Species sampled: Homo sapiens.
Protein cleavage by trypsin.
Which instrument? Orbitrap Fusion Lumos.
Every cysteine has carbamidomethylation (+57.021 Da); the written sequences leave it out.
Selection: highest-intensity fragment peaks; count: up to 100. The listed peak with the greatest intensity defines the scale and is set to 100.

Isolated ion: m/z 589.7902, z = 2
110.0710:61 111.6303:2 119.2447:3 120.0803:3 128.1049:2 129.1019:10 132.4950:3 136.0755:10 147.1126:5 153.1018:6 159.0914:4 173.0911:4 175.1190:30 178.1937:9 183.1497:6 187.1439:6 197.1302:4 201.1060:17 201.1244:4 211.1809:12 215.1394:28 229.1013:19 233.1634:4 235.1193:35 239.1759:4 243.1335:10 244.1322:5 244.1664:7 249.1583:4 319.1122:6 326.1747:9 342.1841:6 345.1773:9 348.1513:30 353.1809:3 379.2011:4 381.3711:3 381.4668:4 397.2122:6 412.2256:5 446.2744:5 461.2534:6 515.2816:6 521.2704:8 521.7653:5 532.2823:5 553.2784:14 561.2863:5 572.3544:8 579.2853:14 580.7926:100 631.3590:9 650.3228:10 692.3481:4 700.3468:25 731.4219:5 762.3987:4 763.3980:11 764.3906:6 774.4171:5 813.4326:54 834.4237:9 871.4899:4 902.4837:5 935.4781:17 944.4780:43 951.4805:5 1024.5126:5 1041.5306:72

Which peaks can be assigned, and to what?
y1 +R (175.1190), y4 +SYQ (553.2784), y5 +F (700.3468), y6 +L (813.4326), y7 +M (944.4780), y8 +P (1041.5306), y8++ (521.2704), b2 +HP (235.1193), y8-NH3 (1024.5126), b3-H2O (348.1513), prec-H2O++ (580.7926), internal PM-CO (201.1060), internal PM (229.1013), immonium H (110.0710), immonium F (120.0803), immonium Y (136.0755)

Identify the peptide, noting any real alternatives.
HPMLFSYQR [0.99]

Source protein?
Palmitoyl thioesterase CPT1C (CPT1C, Q8TCG5), residues 161 to 169.